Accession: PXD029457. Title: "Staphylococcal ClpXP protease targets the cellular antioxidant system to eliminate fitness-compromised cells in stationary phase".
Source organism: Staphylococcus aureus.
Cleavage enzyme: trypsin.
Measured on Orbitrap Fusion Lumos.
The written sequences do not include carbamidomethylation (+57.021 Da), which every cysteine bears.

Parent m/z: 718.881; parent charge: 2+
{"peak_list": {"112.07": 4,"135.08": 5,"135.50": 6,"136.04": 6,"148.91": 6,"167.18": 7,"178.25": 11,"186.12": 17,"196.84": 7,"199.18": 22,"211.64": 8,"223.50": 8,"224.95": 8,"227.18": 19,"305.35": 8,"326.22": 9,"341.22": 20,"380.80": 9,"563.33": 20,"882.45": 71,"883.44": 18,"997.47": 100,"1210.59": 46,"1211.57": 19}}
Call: IINVDGFDFQLR
Confidence in the match: very likely
Modified residues: none
Formula: C66H101N17O19
Explained intensity: 66%
Bond coverage: 5 of 11
Neutral mass: 1435.747 Da
Order taken from the database: G6-D8, F9-R12
Assignments:
- y4, 563.33
- y7, 882.45
- y8, 997.47
- y10, 1210.59
- b2, 227.18
- b3, 341.22
- a2, 199.18